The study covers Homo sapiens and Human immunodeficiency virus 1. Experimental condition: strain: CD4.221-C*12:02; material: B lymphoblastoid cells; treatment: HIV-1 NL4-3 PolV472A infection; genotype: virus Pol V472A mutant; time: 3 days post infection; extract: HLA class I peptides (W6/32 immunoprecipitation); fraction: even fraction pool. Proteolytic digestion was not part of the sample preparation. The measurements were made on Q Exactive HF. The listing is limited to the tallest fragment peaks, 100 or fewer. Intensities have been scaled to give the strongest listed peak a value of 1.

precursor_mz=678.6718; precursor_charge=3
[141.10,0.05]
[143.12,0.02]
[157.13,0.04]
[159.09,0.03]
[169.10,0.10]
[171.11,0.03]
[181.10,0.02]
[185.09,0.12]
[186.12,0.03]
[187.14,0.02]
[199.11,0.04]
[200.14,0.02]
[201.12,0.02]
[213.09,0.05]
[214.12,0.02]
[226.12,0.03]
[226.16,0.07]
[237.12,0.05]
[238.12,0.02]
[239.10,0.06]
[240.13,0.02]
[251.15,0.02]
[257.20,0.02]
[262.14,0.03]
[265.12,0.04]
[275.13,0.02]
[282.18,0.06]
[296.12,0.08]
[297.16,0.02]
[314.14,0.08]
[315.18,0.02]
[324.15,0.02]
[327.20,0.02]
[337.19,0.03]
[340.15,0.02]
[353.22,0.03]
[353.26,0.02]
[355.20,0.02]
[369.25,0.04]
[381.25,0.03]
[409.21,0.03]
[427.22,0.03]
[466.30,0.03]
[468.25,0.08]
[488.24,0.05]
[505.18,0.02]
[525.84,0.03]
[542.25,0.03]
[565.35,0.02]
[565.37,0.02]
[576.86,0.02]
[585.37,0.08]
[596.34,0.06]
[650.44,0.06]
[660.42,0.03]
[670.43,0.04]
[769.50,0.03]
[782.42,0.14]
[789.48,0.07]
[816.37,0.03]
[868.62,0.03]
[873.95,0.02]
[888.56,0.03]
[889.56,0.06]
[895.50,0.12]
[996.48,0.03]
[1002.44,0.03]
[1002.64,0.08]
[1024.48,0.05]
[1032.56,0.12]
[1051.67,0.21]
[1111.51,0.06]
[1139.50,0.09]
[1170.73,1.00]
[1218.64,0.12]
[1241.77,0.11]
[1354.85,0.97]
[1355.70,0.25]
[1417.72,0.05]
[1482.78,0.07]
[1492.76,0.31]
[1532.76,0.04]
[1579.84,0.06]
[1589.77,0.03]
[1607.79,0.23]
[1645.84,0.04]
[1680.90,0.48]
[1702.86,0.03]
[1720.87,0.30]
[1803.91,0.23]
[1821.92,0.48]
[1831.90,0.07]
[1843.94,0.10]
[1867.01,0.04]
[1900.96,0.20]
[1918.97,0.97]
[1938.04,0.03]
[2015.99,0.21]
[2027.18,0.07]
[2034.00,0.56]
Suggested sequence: DPTLDHHWHLWKKTYG
ID confidence: 99%
Other candidates: -
Formula: C96H132N26O24; Precursor mass error: +1.4 ppm; Bond coverage: 14 of 15; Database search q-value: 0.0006; Source protein: Cathepsin S (CTSS, P25774); Protein's organism: Homo sapiens; Observed mass: 2032.994 Da
Identified fragments:
imm(W): 159.09
int(PT-28): 171.11
int(PT-18): 181.10
a2: 185.09
int(PT): 199.11
b2: 213.09
int(TY-28): 237.12
y2: 239.10
int(HL): 251.15
int(KK): 257.20
int(TY): 265.12
int(HH): 275.13
b3-18: 296.12
b3: 314.14
int(WK): 315.18
int(HW): 324.15
y3: 340.15
b4-18: 409.21
b4: 427.22
y4: 468.25
b5: 542.25
y5: 596.34
y6: 782.42
b7: 816.37
y7: 895.50
b8: 1002.44
y8: 1032.56
a9: 1111.51
b9: 1139.50
y9: 1218.64
y10: 1355.70
y11: 1492.76
y12-18: 1589.77
y12: 1607.79
y13-18: 1702.86
y13: 1720.87
y14-18: 1803.91
y14: 1821.92
y15-18: 1900.96
y15: 1918.97
parent: 2034.00